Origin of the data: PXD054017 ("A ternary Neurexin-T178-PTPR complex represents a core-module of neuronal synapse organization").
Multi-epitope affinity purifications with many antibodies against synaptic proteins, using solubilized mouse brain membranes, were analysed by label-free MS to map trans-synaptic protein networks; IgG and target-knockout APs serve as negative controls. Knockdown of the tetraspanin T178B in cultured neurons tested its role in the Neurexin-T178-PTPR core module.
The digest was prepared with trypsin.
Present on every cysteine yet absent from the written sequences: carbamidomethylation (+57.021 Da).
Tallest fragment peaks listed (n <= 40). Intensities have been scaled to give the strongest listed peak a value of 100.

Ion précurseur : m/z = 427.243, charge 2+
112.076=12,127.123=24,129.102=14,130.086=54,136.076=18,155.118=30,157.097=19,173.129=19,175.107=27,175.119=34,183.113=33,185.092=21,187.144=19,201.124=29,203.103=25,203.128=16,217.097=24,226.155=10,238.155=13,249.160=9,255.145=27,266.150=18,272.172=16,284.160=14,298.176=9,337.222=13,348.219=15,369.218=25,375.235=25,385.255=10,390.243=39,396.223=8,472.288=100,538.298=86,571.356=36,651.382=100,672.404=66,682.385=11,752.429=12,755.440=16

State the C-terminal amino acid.
R, that is, arginine.

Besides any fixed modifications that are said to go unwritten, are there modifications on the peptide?
Nope.

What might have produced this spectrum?
TTLYTVR [99%]

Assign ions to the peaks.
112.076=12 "unassigned",127.123=24 "unassigned",129.102=14 "unassigned",130.086=54 "unassigned",136.076=18 "imm. Y",155.118=30 "unassigned",157.097=19 "unassigned",173.129=19 "unassigned",175.107=27 "a2",175.119=34 "y1",183.113=33 "unassigned",185.092=21 "b2-H2O",187.144=19 "unassigned",201.124=29 "unassigned",203.103=25 "b2",203.128=16 "unassigned",217.097=24 "unassigned",226.155=10 "unassigned",238.155=13 "unassigned",249.160=9 "unassigned",255.145=27 "unassigned",266.150=18 "unassigned",272.172=16 "unassigned",284.160=14 "unassigned",298.176=9 "b3-H2O",337.222=13 "unassigned",348.219=15 "unassigned",369.218=25 "unassigned",375.235=25 "y3",385.255=10 "unassigned",390.243=39 "unassigned",396.223=8 "unassigned",472.288=100 "unassigned",538.298=86 "y4",571.356=36 "unassigned",651.382=100 "y5",672.404=66 "unassigned",682.385=11 "unassigned",752.429=12 "y6",755.440=16 "unassigned"

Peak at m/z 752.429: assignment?
The signal at m/z 752.429 corresponds to y6, namely the last 6 residues (TLYTVR), charge 1+.